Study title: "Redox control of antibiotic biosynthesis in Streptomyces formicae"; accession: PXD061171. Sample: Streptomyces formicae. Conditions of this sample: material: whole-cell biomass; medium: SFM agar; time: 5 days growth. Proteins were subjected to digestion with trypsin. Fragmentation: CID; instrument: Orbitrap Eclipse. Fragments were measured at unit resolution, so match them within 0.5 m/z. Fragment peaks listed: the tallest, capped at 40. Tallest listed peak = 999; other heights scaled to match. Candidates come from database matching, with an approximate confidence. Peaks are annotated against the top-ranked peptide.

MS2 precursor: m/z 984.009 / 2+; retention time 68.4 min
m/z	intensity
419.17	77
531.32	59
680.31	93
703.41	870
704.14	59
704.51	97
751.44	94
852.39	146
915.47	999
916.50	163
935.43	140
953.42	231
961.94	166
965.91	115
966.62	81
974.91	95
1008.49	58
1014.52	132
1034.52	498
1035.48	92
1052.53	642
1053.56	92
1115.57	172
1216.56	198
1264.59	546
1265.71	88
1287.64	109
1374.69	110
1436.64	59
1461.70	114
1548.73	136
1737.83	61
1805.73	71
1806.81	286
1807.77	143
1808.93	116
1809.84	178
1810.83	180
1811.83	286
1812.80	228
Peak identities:
m/z 531.32: y4
m/z 703.41: y6 +TA
m/z 915.47: y8 +PD
m/z 1014.52: y9 +V
m/z 1115.57: y10 +T
m/z 1216.56: y11 +T
m/z 1287.64: y12 +A
m/z 1374.69: y13 +S
m/z 1461.70: y14 +S
m/z 1548.73: y15 +S
m/z 419.17: b1 +(+304.21)-N
m/z 680.31: b4 +SSS
m/z 751.44: b5 +A
m/z 852.39: b6 +T
m/z 953.42: b7 +T
m/z 1052.53: b8 +V
m/z 1264.59: b10 +PD
m/z 1436.64: b12 +TA
m/z 935.43: b7-H2O
m/z 1034.52: b8-H2O
m/z 974.91: prec-H2O++
m/z 916.50: y8 iso1
m/z 1053.56: b8 iso1
m/z 1265.71: b10 iso1
Best match: (+304.21)-NSSSATTVPDTAWLGR, very high, 99%
Modifications: a TMTpro tag on the N-terminus | Molecular formula: C78[13C]7H136N22[15N]2O29 | Theoretical neutral mass: 1966.0081 Da | Matched intensity: 73% | Bonds covered: 10 of 15 | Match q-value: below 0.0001 | Protein match: Uncharacterized protein (KY5_6434c, A0A291QIN8) | Taxon: Streptomyces formicae | Residues the ladder does not order: P9-D10, T11-A12, W13-R16